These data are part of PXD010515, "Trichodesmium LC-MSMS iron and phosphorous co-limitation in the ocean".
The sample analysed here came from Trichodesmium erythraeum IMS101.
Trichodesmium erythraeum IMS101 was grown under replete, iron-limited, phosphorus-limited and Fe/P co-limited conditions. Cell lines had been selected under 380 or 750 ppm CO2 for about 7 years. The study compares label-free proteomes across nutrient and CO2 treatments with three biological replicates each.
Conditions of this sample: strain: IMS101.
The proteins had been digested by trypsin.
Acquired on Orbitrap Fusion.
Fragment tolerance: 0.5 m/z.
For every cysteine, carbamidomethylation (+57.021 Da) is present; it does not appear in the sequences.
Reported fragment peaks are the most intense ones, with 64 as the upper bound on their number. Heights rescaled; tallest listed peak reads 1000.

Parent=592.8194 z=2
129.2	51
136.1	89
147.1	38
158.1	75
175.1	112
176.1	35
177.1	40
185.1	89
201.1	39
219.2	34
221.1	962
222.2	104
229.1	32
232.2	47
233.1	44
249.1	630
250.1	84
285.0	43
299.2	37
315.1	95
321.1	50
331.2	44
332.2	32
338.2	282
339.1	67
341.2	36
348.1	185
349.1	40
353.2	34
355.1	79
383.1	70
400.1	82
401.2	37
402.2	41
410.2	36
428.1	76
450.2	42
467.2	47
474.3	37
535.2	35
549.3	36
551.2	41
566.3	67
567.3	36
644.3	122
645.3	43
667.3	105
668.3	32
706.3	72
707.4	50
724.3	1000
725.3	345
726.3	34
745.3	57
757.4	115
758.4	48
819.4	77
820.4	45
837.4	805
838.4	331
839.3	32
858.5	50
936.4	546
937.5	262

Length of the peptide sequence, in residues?
A total of 10 residues.

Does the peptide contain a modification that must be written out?
Nope.

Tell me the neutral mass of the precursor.
1183.624 Da, obtained as 2 × (m/z − 1.00728).

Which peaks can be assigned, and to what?
136.1 imm Y
158.1 y1-17
175.1 y1
221.1 a2
249.1 b2
321.1 y2-17
338.2 y2
348.1 b3
450.2 y3-17
467.2 y3
549.3 y4-17
566.3 y4
667.3 y5
668.3 y5 isotope
706.3 y6-18
724.3 y6
725.3 y6 isotope
837.4 y7
838.4 y7 isotope
936.4 y8
937.5 y8 isotope

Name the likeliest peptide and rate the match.
TFVLGTVEYR
Confidence: almost certain
Lower-ranked matches: none

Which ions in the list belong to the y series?
y1, y2, y3, y4, y5, y6, y7 and y8.